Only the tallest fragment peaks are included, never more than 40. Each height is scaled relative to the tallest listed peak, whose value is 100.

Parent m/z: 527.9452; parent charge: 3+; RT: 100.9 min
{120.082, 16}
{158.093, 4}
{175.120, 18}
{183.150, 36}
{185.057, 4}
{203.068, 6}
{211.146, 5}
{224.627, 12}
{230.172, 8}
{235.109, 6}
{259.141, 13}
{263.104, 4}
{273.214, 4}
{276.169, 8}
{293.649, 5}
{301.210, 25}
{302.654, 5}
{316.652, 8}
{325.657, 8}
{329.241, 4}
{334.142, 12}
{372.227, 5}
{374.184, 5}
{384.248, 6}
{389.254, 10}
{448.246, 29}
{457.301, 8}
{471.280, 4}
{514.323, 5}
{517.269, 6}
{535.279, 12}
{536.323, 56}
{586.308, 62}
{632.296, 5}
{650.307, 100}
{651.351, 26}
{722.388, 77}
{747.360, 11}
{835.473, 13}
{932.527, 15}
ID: [+229.1629]-AM[+15.9949]SDPIADFLTR (prob. 99%)
Chemical formula: C66[13C]4H113N16[15N]O22S
Theoretical neutral mass: 1580.8071 Da
Precursor error: +4.2 ppm
From protein: Small ribosomal subunit protein uS8 (rpsH, B8G1Y0)
Taxon: Desulfitobacterium hafniense
Measured neutral mass: 1580.814 Da
Order not fixed by the main ion series: none
Matched peaks: {"120.08": "Imm-F", "158.09": "y1-NH3", "175.12": "y1", "183.15": "internal PI-CO", "185.06": "internal SD-H2O", "203.07": "internal SD", "211.15": "internal PI", "230.17": "intact tag", "235.11": "internal DF-CO", "259.14": "y2-NH3", "263.10": "internal DF", "273.21": "a1", "276.17": "y2", "301.21": "b1", "334.14": "internal ADF", "372.23": "y3-NH3", "384.25": "b2-CH4SO", "389.25": "y3", "448.25": "b2", "471.28": "b3-CH4SO", "517.27": "b3-H2O", "535.28": "b3", "536.32": "y4", "586.31": "b4-CH4SO", "632.30": "b4-H2O", "650.31": "b4", "651.35": "y5", "722.39": "y6", "747.36": "b5", "835.47": "y7", "932.53": "y8"}

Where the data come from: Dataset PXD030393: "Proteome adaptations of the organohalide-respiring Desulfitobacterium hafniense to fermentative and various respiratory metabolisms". Sampled organism(s): Desulfitobacterium hafniense DCB-2. Digested with trypsin. Fragmentation by HCD; spectra measured on Orbitrap Fusion Lumos.